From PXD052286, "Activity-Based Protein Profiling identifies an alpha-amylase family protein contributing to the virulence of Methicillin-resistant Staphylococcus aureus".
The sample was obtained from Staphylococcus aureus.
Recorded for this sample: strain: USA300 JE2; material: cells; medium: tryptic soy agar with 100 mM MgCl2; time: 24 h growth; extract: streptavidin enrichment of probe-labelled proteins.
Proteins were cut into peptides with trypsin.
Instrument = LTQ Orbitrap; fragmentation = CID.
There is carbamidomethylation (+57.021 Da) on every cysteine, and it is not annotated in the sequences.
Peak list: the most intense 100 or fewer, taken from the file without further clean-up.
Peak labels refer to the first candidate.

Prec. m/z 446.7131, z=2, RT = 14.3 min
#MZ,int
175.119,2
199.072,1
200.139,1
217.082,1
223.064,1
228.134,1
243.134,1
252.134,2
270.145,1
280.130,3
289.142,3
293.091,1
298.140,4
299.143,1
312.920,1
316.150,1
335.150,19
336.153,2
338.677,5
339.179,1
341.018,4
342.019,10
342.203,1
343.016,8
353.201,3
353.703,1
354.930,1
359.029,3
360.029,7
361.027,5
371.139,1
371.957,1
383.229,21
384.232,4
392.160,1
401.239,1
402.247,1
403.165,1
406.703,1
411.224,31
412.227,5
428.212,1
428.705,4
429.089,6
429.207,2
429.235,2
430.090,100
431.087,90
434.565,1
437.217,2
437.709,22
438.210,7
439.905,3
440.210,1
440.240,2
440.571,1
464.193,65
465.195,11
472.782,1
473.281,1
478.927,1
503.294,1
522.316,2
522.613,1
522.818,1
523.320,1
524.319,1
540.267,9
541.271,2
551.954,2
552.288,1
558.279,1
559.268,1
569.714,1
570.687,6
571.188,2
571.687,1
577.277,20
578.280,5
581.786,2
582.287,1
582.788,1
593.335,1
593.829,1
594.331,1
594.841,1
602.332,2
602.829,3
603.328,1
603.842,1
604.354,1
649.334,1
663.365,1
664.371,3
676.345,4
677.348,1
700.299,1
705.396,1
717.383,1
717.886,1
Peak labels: [(175.119, "y1"), (335.150, "y2"), (464.193, "y3"), (577.277, "y4"), (289.142, "y4(2+)"), (676.345, "y5"), (338.677, "y5(2+)"), (217.082, "b2"), (316.150, "b3"), (429.235, "b4"), (558.279, "b5"), (559.268, "y4-18"), (199.072, "b2-18"), (298.140, "b3-18"), (411.224, "b4-18"), (540.267, "b5-18"), (700.299, "b6-18"), (401.239, "a4"), (437.709, "precursor-18(2+)"), (342.203, "int. VIE"), (403.165, "int. IEC"), (299.143, "b3-18 isotope"), (336.153, "y2 isotope"), (339.179, "y5(2+) isotope"), (412.227, "b4-18 isotope"), (438.210, "precursor-18(2+) isotope"), (465.195, "y3 isotope"), (541.271, "b5-18 isotope"), (578.280, "y4 isotope"), (677.348, "y5 isotope")]
Candidate sequences:
1. ESVIECR (firm)
Mods: only the fixed ones
Formula: C35H61N11O14S
Error: -0.4 ppm
Bonds covered: 5 of 6
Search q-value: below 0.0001
Organism: Staphylococcus aureus
Measured neutral mass: 891.412 Da